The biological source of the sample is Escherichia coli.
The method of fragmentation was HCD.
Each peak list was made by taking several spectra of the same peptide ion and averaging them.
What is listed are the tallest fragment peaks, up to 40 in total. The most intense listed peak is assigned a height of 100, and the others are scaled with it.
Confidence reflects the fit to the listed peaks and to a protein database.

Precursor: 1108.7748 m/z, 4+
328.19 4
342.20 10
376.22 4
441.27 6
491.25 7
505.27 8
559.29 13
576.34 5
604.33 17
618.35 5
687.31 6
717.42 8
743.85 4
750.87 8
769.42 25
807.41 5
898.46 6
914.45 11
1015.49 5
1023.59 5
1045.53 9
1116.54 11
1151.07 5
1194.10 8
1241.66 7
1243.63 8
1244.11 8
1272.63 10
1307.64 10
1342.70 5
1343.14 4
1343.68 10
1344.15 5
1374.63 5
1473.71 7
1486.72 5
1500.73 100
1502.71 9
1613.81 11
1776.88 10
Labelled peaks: 769.42 is y7+, 898.46 is y8+ +E, 1045.53 is y9+ +F, 1241.66 is y11+ +PV, 1342.70 is y12+ +T, 1194.10 is y21++, 1243.63 is y22++ +V, 1307.64 is y24++ +GA, 1343.14 is y25++ +A, 559.29 is b6+, 1374.63 is b14+, 1613.81 is y30-H2O++, 1244.11 is y22++ 13C
Top hit: LN(+0.98)TTGANAEDLSDALMEAGAVSITFQDTHDTPVFEPLPGETR (prob. 45%); LNTTGAN(+0.98)AEDLSDALMEAGAVSITFQDTHDTPVFEPLPGETR (prob. 45%)
Too few site-determining ions to place the modification firmly.
Protein match: Ribosomal protein L11 methyltransferase (prmA, P0A8T1)